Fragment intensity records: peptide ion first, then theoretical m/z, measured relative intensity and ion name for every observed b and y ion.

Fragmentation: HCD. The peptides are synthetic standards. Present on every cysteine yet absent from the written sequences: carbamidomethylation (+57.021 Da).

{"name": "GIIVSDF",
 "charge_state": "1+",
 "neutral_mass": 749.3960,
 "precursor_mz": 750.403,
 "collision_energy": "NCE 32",
 "moz": [166.086,171.113,281.113,284.197,368.145,383.265,467.214,585.324],
 "height": [0.30,0.15,0.28,1.00,0.12,0.08,0.08,0.05],
 "annotation": ["y1","b2","y2","b3","y3","b4","y4","b6"]}

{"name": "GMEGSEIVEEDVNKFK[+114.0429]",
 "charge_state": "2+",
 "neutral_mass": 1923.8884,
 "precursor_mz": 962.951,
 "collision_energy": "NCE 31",
 "moz": [189.069,261.156,318.112,375.133,408.224,462.165,536.319,591.208,650.362,704.292,749.430,803.360,804.399,864.457,868.921,993.500,1122.543,1221.611,1334.695,1463.738],
 "height": [0.17,0.43,0.11,0.07,0.40,0.09,0.42,0.21,0.45,0.18,0.21,0.12,0.06,0.37,0.07,0.40,0.76,1.00,0.27,0.11],
 "annotation": ["b2","y1","b3","b4","y2","b5","y3","b6","y4","b7","y5","b8","y13 2+","y6","y14 2+","y7","y8","y9","y10","y11"]}

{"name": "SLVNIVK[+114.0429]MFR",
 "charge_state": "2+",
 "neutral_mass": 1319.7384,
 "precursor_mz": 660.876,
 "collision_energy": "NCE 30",
 "moz": [175.119,201.123,300.192,322.187,414.235,453.228,454.263,511.284,527.319,560.818,695.366,794.434,907.518,1021.561,1120.630],
 "height": [0.09,0.74,0.14,0.16,0.25,0.16,0.03,0.05,0.12,0.14,0.49,1.00,0.30,0.87,0.24],
 "annotation": ["y1","b2","b3","y2","b4","y3","y6 2+","y7 2+","b5","y8 2+","y4","y5","y6","y7","y8"]}

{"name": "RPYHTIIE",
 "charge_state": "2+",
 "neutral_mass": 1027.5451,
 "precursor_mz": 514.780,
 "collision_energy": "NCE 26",
 "moz": [148.060,254.161,261.145,277.645,328.169,384.711,417.224,441.253,475.276,554.283,612.335,655.331,768.415,881.499],
 "height": [0.12,0.03,0.61,0.03,0.40,1.00,0.02,0.68,0.02,0.12,0.03,0.27,0.80,0.11],
 "annotation": ["y1","b2","y2","b4 2+","b5 2+","b6 2+","b3","b7 2+","y4","b4","y5","b5","b6","b7"]}

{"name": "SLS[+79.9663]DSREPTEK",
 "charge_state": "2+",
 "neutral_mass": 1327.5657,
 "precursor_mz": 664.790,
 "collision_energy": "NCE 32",
 "moz": [147.113,201.123,276.155,368.122,377.203,423.719,474.256,481.233,564.732,603.298,759.400,846.432,855.324,961.458,1128.457,1182.467],
 "height": [0.95,0.41,0.44,0.03,0.14,1.00,0.91,0.44,0.18,0.12,0.09,0.77,0.12,0.53,0.12,0.07],
 "annotation": ["y1","b2","y2","b3","y3","y7 2+","y4","y8 2+","y9 2+","y5","y6","y7","b7","y8","y9","b10"]}

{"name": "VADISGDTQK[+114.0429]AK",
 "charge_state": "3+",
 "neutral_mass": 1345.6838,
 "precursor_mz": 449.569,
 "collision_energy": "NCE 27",
 "moz": [147.113,171.113,218.150,286.140,345.201,399.224,431.225,460.288,474.741,531.283,588.346,588.796,624.315,658.304,689.394,804.421,861.442,948.474],
 "height": [0.21,0.43,0.18,0.28,0.07,0.08,0.09,0.47,0.32,0.17,0.26,0.19,0.23,0.11,0.25,0.16,0.46,1.00],
 "annotation": ["y1","b2","y2","b3","y5 2+","b4","y7 2+","y3","y8 2+","y9 2+","y4","y10 2+","y11 2+","b7","y5","y6","y7","y8"]}

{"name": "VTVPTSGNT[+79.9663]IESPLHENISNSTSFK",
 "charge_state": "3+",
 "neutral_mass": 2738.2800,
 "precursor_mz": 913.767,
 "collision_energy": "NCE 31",
 "moz": [147.113,201.123,294.181,381.213,482.261,569.293,632.302,683.336,737.370,770.368,780.886,845.408,883.452,901.950,997.495,1077.989,1121.505,1126.537,1220.555,1263.596,1473.733,1560.765,1689.808],
 "height": [0.13,0.46,0.11,0.18,0.08,0.13,0.41,0.11,0.30,0.42,0.34,0.34,0.17,0.31,0.31,0.18,0.41,0.55,1.00,0.24,0.28,0.17,0.10],
 "annotation": ["y1","b2","y2","y3","y4","y5","y11 2+","y6","y13 2+","y7","y14 2+","y15 2+","y8","y16 2+","y9","y19 2+","y20 2+","y10","y22 2+","y11","y13","y14","y15"]}

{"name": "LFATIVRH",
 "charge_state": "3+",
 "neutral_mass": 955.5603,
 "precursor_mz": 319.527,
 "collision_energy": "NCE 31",
 "moz": [156.077,206.127,261.160,262.669,312.178,313.193,348.711,411.246,524.330,625.378,696.415],
 "height": [0.64,0.01,0.07,0.15,0.22,0.18,0.05,1.00,0.66,0.76,0.33],
 "annotation": ["y1","y3 2+","b2","y4 2+","y2","y5 2+","y6 2+","y3","y4","y5","y6"]}

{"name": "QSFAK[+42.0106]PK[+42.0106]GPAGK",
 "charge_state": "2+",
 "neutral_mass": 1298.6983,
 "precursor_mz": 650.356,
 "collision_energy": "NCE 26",
 "moz": [147.113,204.134,216.098,348.706,363.166,372.224,429.246,433.758,434.203,469.277,542.811,599.351,604.309,696.404,866.509,871.467,937.547,1084.615,1171.647],
 "height": [0.01,0.05,0.06,0.02,0.05,0.05,0.13,0.06,0.12,0.02,0.07,0.03,0.06,1.00,0.13,0.01,0.12,0.08,0.02],
 "annotation": ["y1","y2","b2","y7 2+","b3","y4","y5","y8 2+","b4","y9 2+","y10 2+","y6","b5","y7","y8","b7","y9","y10","y11"]}

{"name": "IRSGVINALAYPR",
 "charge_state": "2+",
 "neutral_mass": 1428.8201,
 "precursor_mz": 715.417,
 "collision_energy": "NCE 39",
 "moz": [175.119,270.192,272.172,313.703,357.224,370.724,406.243,414.246,435.235,462.785,498.303,506.272,513.314,619.356,626.398,658.875,690.393,740.441,804.436,811.478,917.520,924.562,995.600,1016.589,1073.610,1158.663,1160.642,1255.716],
 "height": [0.64,0.29,0.57,0.01,0.07,0.23,0.43,0.02,0.22,0.07,0.02,0.24,0.13,0.18,0.13,0.24,0.23,0.23,0.47,0.64,0.48,0.23,0.55,0.11,0.35,0.28,1.00,0.04],
 "annotation": ["y1","b2","y2","b6 2+","b3","b7 2+","b8 2+","b4","y3","b9 2+","b10 2+","y4","b5","y5","b6","y12 2+","y6","b7","y7","b8","y8","b9","b10","y9","y10","b11","y11","b12"]}

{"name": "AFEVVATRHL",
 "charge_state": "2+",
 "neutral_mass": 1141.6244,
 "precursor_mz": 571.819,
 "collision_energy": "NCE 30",
 "moz": [132.102,219.113,269.161,348.155,348.711,398.245,425.262,447.224,462.767,506.272,526.310,536.301,546.292,597.347,696.415,795.484,874.478,924.526],
 "height": [0.01,0.57,0.09,0.70,0.03,0.11,0.06,0.29,0.23,0.11,0.22,0.13,0.07,0.73,1.00,0.44,0.08,0.35],
 "annotation": ["y1","b2","y2","b3","y6 2+","y7 2+","y3","b4","y8 2+","b9 2+","y4","y9 2+","b5","y5","y6","y7","b8","y8"]}

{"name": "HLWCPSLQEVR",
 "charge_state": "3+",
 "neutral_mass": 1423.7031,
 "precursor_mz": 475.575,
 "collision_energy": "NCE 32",
 "moz": [175.119,251.150,266.148,274.187,299.134,391.176,403.230,414.732,437.230,531.289,597.260,644.373,731.405,781.345,828.457,894.429],
 "height": [0.21,0.40,0.02,0.39,0.08,0.06,0.29,0.07,0.18,1.00,0.71,0.60,0.29,0.10,0.23,0.02],
 "annotation": ["y1","b2","y4 2+","y2","b4 2+","b6 2+","y3","y7 2+","b3","y4","b4","y5","y6","b6","y7","b7"]}

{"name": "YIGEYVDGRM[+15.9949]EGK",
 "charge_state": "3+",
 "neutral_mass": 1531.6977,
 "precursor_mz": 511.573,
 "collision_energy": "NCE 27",
 "moz": [204.134,277.155,347.171,454.219,535.750,600.272,600.771,628.782,685.324,693.335,808.362,907.430],
 "height": [0.03,0.07,0.03,0.02,0.08,0.02,0.01,1.00,0.12,0.03,0.04,0.01],
 "annotation": ["y2","b2","y6 2+","y8 2+","y9 2+","y10 2+","b10 2+","y11 2+","y12 2+","y6","y7","y8"]}